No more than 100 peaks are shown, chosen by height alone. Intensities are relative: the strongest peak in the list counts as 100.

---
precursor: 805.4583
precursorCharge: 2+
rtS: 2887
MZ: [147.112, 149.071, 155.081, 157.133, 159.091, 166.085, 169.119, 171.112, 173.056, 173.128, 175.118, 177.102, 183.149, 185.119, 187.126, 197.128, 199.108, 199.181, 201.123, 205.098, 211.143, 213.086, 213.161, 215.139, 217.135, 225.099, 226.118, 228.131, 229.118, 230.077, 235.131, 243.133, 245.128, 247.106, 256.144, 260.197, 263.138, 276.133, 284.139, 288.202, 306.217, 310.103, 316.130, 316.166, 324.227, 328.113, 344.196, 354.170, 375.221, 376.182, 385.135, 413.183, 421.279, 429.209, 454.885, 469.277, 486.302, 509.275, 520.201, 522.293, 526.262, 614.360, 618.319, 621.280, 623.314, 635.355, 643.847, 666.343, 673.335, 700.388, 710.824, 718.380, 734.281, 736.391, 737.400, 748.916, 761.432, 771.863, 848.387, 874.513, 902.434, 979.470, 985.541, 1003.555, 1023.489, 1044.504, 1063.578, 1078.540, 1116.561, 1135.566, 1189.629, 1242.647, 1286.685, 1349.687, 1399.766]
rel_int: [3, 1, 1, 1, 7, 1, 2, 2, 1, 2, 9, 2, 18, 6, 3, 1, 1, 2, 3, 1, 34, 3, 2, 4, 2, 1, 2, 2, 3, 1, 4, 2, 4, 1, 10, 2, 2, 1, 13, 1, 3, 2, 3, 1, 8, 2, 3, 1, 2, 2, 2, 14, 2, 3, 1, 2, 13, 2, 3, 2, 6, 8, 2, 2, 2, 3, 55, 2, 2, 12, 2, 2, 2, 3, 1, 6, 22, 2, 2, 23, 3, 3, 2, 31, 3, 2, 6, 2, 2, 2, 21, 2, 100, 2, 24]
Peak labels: 175.12 y1 +R; 288.20 y2 +L; 486.30 y4 +PT; 614.36 y5 +Q; 761.43 y6 +F; 874.51 y7 +L; 1003.56 y8 +E; 1189.63 y9 +W; 1286.69 y10 +P; 643.85 y10²⁺; 1399.77 y11 +L; 700.39 y11²⁺; 748.92 y12²⁺ +P; 211.14 b2 +IP; 324.23 b3 +L; 421.28 b4 +P; 469.28 y4-NH3; 985.54 y8-H2O; 306.22 b3-H2O; 183.15 a2; 171.11 PT-CO internal; 197.13 TL-H2O internal; 199.11 PT internal; 215.14 TL internal; 226.12 QP internal; 243.13 EL internal; 256.14 PW-CO internal; 276.13 FQ internal; 284.14 PW internal; 316.13 WE internal; 413.18 PWE internal; 429.21 WEL internal; 526.26 LPWE internal; 623.31 PLPWE internal; 673.34 PWELF internal; 159.09 imm W
Top hit: IPLPWELFQPTLR
Probability: 99%
Modified residues: none
Calculated monoisotopic mass: 1608.9028 Da
Mass error: -0.5 ppm
Share of listed intensity explained: 78%
Bonds covered: 11 of 12

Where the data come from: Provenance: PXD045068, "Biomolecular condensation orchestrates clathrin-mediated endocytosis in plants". The sample was sourced from Arabidopsis thaliana. Recorded for this sample: strain: PSB-D; material: cell suspension culture. The sample was digested using trypsin. Measurements were performed with Q Exactive as the instrument.